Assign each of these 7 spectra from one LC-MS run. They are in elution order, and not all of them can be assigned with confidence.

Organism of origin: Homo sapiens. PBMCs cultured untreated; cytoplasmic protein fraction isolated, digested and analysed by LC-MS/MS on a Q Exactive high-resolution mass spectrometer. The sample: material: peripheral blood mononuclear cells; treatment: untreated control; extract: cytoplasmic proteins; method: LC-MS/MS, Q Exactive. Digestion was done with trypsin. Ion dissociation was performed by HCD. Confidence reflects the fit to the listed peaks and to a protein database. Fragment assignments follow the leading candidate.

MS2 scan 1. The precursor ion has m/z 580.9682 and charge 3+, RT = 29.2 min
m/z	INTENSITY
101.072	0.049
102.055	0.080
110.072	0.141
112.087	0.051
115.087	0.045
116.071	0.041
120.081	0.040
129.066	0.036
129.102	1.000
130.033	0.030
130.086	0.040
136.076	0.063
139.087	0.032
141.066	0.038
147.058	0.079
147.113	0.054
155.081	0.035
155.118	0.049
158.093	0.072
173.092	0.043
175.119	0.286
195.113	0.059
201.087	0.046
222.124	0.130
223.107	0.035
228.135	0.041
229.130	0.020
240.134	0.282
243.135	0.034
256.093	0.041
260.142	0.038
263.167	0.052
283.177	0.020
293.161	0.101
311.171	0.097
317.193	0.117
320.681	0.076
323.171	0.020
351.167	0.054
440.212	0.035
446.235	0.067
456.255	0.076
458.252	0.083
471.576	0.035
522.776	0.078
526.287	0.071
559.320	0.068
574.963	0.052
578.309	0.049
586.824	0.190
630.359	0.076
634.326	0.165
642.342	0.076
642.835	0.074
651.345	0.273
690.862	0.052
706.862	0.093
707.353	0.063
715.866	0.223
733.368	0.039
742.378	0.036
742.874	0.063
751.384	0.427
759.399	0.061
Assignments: 175.119 [y1], 317.193 [y3], 446.235 [y4], 559.320 [y5], 630.359 [y6], 759.399 [y7], 458.252 [y8²⁺], 522.776 [y9²⁺], 586.824 [y10²⁺], 651.345 [y11²⁺], 715.866 [y12²⁺], 751.384 [y13²⁺], 240.134 [b2], 311.171 [b3], 440.212 [b4], 158.093 [y1-NH3], 229.130 [y2-NH3], 742.378 [y7-NH3], 578.309 [y10-NH3²⁺], 642.342 [y11-H2O²⁺], 642.835 [y11-NH3²⁺], 706.862 [y12-H2O²⁺], 707.353 [y12-NH3²⁺], 742.874 [y13-NH3²⁺], 222.124 [b2-H2O], 223.107 [b2-NH3], 293.161 [b3-H2O], 283.177 [a3], 574.963 [prec-H2O³⁺], 173.092 [int AE-CO], 201.087 [int AE], 243.135 [int LE], 101.072 [imm. Q], 102.055 [imm. E], 112.087 [imm. R-NH3]
Likeliest peptide: [Gln->pyro-Glu]-QKAEEKEREALEAAR
Conf.: 99%
Alternatives: nothing close
Molecular formula: C72H121N23O27
Cleavages seen: 12 of 14
Protein: Unconventional myosin-IXb (MYO9B, Q13459)
Species: Homo sapiens
Measured neutral mass: 1739.883 Da

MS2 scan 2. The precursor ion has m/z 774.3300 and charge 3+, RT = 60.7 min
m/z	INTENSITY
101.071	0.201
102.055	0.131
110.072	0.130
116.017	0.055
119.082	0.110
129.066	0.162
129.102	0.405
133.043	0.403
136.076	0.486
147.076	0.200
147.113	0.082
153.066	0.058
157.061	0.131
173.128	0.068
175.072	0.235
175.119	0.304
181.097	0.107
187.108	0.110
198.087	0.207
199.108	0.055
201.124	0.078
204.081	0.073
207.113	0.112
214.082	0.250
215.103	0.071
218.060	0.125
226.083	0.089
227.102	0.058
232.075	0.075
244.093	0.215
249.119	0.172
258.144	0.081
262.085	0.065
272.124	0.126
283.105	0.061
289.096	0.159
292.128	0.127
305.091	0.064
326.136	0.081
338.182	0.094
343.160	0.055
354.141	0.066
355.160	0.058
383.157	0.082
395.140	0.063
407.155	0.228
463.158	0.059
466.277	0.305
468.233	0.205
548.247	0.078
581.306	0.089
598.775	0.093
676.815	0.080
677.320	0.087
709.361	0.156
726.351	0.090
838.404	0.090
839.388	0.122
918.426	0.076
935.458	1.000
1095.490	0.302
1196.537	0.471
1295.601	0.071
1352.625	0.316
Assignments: 175.119 [y1], 338.182 [y2], 466.277 [y3], 581.306 [y4], 709.361 [y5], 838.404 [y6], 935.458 [y7], 468.233 [y7²⁺], 1095.490 [y8], 548.247 [y8²⁺], 1196.537 [y9], 598.775 [y9²⁺], 1295.601 [y10], 1352.625 [y11], 676.815 [y11²⁺], 726.351 [y12²⁺], 175.072 [b2], 463.158 [b5], 918.426 [y7-NH3], 839.388 [y14-H2O²⁺], 157.061 [b2-H2O], 214.082 [b3-H2O], 147.076 [a2], 173.128 [int VT-CO], 187.108 [int DV-CO], 199.108 [int PE-CO], 201.124 [int VT], 204.081 [int C[Carbamidomethyl]A-CO], 215.103 [int DV], 218.060 [int GC[Carbamidomethyl]], 227.102 [int PE], 232.075 [int C[Carbamidomethyl]A], 244.093 [int QD], 258.144 [int GVT], 262.085 [int TC[Carbamidomethyl]], 272.124 [int DVG], 289.096 [int GC[Carbamidomethyl]A], 305.091 [int SGC[Carbamidomethyl]], 355.160 [int PEQ], 395.140 [int C[Carbamidomethyl]AY], 101.071 [imm. Q], 102.055 [imm. E], 133.043 [imm. C(cam)], 136.076 [imm. Y], 677.320 [y11²⁺ iso1]
Likeliest peptide: SSGC[Carbamidomethyl]AYQ[Deamidated]DVGVTC[Carbamidomethyl]PEQDKYR
Conf.: 85%
Alternatives: SSGC[Carbamidomethyl]AYQDVGVTC[Carbamidomethyl]PEQDKYR as its M+1 isotope (prob. 10%)
Either deamidation, or the instrument picked a heavier isotope.
Molecular formula: C95H145N27O37S2
Cleavages seen: 14 of 19
Protein: Myeloperoxidase (MPO, P05164)
Species: Homo sapiens
Measured neutral mass: 2319.968 Da

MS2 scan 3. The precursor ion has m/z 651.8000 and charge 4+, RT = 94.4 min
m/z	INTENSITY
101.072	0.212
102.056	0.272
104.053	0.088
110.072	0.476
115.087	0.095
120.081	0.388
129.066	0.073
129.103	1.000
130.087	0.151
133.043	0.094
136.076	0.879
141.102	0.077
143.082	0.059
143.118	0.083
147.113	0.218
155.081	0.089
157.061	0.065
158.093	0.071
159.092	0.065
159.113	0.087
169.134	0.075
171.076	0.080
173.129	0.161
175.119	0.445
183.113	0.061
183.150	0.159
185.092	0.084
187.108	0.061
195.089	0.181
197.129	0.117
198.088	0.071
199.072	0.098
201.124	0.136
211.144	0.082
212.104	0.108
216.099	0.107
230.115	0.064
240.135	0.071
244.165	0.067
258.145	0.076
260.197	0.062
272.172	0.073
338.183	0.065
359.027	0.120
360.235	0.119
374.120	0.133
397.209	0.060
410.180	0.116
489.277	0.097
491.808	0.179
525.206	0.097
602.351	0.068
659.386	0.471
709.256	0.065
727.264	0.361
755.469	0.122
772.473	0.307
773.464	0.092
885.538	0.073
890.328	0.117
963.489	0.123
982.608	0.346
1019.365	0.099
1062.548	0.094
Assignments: 175.119 [y1], 360.235 [y3], 489.277 [y4], 602.351 [y5], 659.386 [y6], 772.473 [y7], 885.538 [y8], 982.608 [y9], 491.808 [y9²⁺], 195.089 [b2], 410.180 [b5], 525.206 [b6], 727.264 [b8], 890.328 [b9], 1019.365 [b10], 158.093 [y1-NH3], 709.256 [b8-H2O], 129.066 [int GA], 183.150 [int PL-CO], 198.088 [int QS-H2O], 211.144 [int PL], 212.104 [int TQ-H2O], 216.099 [int QS], 230.115 [int TQ], 101.072 [imm. Q], 102.056 [imm. E], 110.072 [imm. H], 136.076 [imm. Y]
Likeliest peptide: HGSGADSDYEN[Deamidated]TQSGDPLLGLEGKR
Conf.: 50%
Alternatives: HGSGADSDYENTQ[Deamidated]SGDPLLGLEGKR (prob. 45%)
These differ only in where the modification sits.
Protein: ARF GTPase-activating protein GIT1 (GIT1, Q9Y2X7)
Species: Homo sapiens
Measured neutral mass: 2603.171 Da

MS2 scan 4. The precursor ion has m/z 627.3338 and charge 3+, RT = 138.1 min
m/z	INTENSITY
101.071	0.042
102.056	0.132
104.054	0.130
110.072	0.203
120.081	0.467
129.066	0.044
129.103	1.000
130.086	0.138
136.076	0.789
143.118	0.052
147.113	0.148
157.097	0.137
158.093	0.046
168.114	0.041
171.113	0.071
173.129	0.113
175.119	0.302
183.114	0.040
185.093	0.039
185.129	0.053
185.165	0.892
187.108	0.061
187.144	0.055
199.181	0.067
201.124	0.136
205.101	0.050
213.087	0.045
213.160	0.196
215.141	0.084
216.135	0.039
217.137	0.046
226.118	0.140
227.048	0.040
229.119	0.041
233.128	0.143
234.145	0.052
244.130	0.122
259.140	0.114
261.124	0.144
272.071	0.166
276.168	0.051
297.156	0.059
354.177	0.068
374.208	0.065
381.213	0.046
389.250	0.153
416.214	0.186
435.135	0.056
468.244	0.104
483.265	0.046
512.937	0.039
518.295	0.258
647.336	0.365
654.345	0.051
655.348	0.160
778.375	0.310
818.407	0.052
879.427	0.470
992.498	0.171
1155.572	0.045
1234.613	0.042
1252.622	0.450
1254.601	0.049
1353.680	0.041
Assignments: 175.119 [y1], 276.168 [y2], 389.250 [y3], 518.295 [y4], 647.336 [y5], 778.375 [y6], 879.427 [y7], 992.498 [y8], 1155.572 [y9], 1252.622 [y10], 1353.680 [y11], 213.160 [b2], 158.093 [y1-NH3], 259.140 [y2-NH3], 1234.613 [y10-H2O], 381.213 [b4-H2O], 185.165 [a2], 143.118 [int VA-CO], 171.113 [int VA], 187.144 [int LT-CO], 215.141 [int LT], 216.135 [int DK-CO], 233.128 [int PY-CO], 244.130 [int DK], 261.124 [int PY], 374.208 [int PYL], 416.214 [int ADKT], 102.056 [imm. E], 104.054 [imm. M], 136.076 [imm. Y]
Likeliest peptide: IVADKTPYLTMEEITR
Conf.: 99%
Alternatives: nothing close
Molecular formula: C83H138N20O27S
Cleavages seen: 12 of 15
Protein: Protein THEMIS (THEMIS, Q8N1K5)
Species: Homo sapiens
Measured neutral mass: 1878.980 Da

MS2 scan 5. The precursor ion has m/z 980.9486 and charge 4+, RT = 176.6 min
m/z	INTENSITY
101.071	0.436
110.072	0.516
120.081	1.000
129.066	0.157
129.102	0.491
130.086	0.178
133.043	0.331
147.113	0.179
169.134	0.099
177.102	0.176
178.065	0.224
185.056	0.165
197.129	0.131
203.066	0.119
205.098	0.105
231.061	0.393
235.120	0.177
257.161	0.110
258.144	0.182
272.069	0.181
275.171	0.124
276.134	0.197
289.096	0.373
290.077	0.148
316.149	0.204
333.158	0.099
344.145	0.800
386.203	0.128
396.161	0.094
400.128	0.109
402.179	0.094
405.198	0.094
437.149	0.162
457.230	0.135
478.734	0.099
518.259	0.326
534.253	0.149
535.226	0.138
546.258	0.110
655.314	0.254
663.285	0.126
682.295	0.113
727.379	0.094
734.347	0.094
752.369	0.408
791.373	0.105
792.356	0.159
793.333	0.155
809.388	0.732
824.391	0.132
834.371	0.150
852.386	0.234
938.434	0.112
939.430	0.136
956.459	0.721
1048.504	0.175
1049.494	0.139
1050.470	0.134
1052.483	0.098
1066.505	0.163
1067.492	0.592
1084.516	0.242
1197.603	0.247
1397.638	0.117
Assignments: 147.113 [y1], 275.171 [y2], 518.259 [y4], 655.314 [y5], 752.369 [y6], 809.388 [y7], 405.198 [y7²⁺], 956.459 [y8], 478.734 [y8²⁺], 1084.516 [y9], 1197.603 [y10], 231.061 [b2], 344.145 [b3], 457.230 [b4], 852.386 [b8], 1048.504 [b10], 1397.638 [b13], 1052.483 [b19²⁺], 129.102 [y1-H2O], 130.086 [y1-NH3], 257.161 [y2-H2O], 258.144 [y2-NH3], 386.203 [y3-H2O], 791.373 [y7-H2O], 792.356 [y7-NH3], 939.430 [y8-NH3], 1066.505 [y9-H2O], 1067.492 [y9-NH3], 534.253 [y9-NH3²⁺], 834.371 [b8-H2O], 203.066 [a2], 316.149 [a3], 824.391 [a8], 129.066 [int AG], 169.134 [int PV-CO], 177.102 [int GF-CO], 197.129 [int PV], 205.098 [int GF], 235.120 [int HP], 276.134 [int FQ], 289.096 [int QC[Carbamidomethyl]], 333.158 [int GFQ], 396.161 [int NGSH], 402.179 [int C[Carbamidomethyl]QI], 437.149 [int C[Carbamidomethyl]EF], 546.258 [int PVSFD], 101.071 [imm. Q], 110.072 [imm. H], 120.081 [imm. F], 133.043 [imm. C(cam)]
Likeliest peptide: DDILNGSHPVSFDKAC[Carbamidomethyl]EFAGFQC[Carbamidomethyl]QIQFGPHNEQK
Conf.: 90%
Alternatives: nothing close
Molecular formula: C171H250N48O55S2
Cleavages seen: 16 of 33
Protein: Talin-1 (TLN1, Q9Y490)
Species: Homo sapiens
Measured neutral mass: 3919.765 Da

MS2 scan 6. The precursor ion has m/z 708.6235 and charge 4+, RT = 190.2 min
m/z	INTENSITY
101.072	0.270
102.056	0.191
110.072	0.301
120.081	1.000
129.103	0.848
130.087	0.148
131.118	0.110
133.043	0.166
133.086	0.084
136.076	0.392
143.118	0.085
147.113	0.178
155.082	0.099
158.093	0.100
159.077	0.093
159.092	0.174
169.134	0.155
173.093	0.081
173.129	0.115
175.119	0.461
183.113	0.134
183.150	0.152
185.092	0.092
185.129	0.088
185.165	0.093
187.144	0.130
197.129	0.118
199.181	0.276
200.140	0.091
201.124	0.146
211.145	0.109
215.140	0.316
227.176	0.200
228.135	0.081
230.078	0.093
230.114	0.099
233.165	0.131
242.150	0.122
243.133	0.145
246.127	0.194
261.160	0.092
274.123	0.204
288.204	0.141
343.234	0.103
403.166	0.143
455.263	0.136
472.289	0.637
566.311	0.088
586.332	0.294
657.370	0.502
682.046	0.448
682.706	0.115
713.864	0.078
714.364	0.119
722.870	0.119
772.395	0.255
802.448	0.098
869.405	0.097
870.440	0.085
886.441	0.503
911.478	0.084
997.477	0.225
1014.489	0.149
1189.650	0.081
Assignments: 175.119 [y1], 288.204 [y2], 472.289 [y4], 586.332 [y5], 657.370 [y6], 772.395 [y7], 886.441 [y8], 1014.489 [y9], 243.133 [b2], 722.870 [b12²⁺], 158.093 [y1-NH3], 455.263 [y4-NH3], 228.135 [y4-NH3²⁺], 869.405 [y8-NH3], 997.477 [y9-NH3], 911.478 [b8-H2O], 713.864 [b12-H2O²⁺], 714.364 [b12-NH3²⁺], 102.056 [a1], 215.140 [a2], 343.234 [a3], 155.082 [int AT-H2O], 173.093 [int AT], 173.129 [int SI-CO], 183.113 [int SI-H2O], 185.092 [int PS], 199.181 [int LL-CO], 201.124 [int SI], 227.176 [int LL], 230.078 [int ND], 233.165 [int FL-CO], 242.150 [int LQ], 246.127 [int LC[Carbamidomethyl]-CO], 261.160 [int FL], 274.123 [int LC[Carbamidomethyl]], 403.166 [int C[Carbamidomethyl]LE], 101.072 [imm. Q], 120.081 [imm. F], 133.043 [imm. C(cam)]
Likeliest peptide: ELKEKEATLC[Carbamidomethyl]LEFLLQNDANPSIR
Conf.: 90%
Alternatives: nothing close
Molecular formula: C123H203N33O41S
Cleavages seen: 10 of 23
Protein: Serine/threonine-protein phosphatase 6 regulatory ankyrin repeat subunit B (ANKRD44, Q8N8A2)
Species: Homo sapiens
Measured neutral mass: 2830.465 Da

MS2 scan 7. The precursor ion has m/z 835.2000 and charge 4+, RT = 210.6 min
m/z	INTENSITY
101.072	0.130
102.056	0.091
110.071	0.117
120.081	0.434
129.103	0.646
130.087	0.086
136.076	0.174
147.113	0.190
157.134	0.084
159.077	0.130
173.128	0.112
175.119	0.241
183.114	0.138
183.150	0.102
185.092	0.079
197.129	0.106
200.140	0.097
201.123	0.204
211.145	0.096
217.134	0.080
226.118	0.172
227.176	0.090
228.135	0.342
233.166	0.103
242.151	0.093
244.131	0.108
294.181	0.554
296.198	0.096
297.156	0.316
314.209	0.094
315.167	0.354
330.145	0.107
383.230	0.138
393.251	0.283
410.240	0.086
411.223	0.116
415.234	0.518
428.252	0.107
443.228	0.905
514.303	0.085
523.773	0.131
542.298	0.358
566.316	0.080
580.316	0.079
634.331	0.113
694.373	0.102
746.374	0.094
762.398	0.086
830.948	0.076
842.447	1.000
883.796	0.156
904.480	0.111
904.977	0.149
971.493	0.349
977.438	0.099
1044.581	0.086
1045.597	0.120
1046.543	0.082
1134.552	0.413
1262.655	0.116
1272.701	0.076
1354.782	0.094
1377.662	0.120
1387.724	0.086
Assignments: 175.119 [y1], 842.447 [y8], 971.493 [y9], 1134.552 [y10], 1262.655 [y11], 1377.662 [y12], 830.948 [y15²⁺], 883.796 [y24³⁺], 228.135 [b2], 315.167 [b3], 428.252 [b4], 297.156 [b3-H2O], 410.240 [b4-H2O], 411.223 [b4-NH3], 200.140 [a2], 296.198 [int SLL-H2O], 314.209 [int SLL], 634.331 [int PPARPD], 101.072 [imm. Q], 102.056 [imm. E], 120.081 [imm. F], 136.076 [imm. Y]
Likeliest peptide: LNSLLFPPARPDQVQGLIDKYEPSGINAQR as its M+1 isotope
Conf.: 90%
Alternatives: nothing close
Molecular formula: C149H238N42O45
Cleavages seen: 11 of 29
Protein: 1-phosphatidylinositol 4,5-bisphosphate phosphodiesterase beta-2 (PLCB2, Q00722)
Species: Homo sapiens
Measured neutral mass: 3336.771 Da (M+1 peak)